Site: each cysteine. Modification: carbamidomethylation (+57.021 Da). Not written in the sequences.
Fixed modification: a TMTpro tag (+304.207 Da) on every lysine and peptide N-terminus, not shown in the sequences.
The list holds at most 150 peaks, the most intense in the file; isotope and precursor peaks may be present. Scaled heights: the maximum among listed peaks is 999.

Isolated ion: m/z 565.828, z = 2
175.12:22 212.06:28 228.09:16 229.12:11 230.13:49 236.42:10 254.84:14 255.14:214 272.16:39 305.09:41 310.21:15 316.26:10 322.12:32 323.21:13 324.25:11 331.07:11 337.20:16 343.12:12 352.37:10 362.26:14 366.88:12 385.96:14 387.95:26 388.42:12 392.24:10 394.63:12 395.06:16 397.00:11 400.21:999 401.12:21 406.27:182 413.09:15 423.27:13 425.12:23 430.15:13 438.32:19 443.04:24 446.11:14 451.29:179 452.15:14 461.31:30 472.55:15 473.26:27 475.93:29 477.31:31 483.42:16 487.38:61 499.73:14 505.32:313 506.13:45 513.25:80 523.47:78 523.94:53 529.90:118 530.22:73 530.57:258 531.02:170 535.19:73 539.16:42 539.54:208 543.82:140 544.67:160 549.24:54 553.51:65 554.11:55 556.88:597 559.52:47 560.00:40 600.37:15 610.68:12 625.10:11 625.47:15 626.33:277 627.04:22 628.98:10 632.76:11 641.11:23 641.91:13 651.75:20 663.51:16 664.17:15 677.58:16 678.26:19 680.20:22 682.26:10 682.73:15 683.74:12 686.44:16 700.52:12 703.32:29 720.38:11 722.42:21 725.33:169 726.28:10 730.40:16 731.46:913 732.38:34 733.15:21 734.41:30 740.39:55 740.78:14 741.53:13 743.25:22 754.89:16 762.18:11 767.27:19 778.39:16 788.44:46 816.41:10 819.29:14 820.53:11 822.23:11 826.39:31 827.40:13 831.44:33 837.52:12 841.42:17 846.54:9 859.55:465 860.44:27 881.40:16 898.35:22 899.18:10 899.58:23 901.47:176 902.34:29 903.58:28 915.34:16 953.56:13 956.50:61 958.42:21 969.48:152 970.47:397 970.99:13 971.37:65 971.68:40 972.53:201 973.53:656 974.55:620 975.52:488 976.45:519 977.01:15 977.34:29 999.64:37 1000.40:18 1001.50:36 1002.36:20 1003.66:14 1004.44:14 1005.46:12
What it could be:
* TVPEGAPR [99%]
Modifications: only the fixed ones | Chemical formula: C43[13C]7H84N12[15N]2O15 | Species: Streptomyces formicae | Measured neutral mass: 1129.641 Da | Order not shown by the fragments: P3-E4
Marked peaks: 175.12 y1, 255.14 y2-NH3, 272.16 y2, 400.21 y4, 401.12 y4 M+1, 406.27 b1, 477.31 a2, 487.38 b2-H2O, 505.32 b2, 506.13 b2 M+1, 556.88 prec-H2O++, 626.33 y6, 725.33 y7, 726.28 y7 M+1, 731.46 b4, 732.38 b4 M+1, 788.44 b5, 859.55 b6, 860.44 b6 M+1, 956.50 b7

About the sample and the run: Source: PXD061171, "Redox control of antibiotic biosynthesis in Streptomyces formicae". Source species: Streptomyces formicae. Experimental condition: material: whole-cell biomass; medium: SFM agar; time: 5 days growth. Proteins were digested with trypsin. Spectra were acquired by CID fragmentation; the instrument was Orbitrap Eclipse. Expect fragment mass errors of up to 0.5 m/z.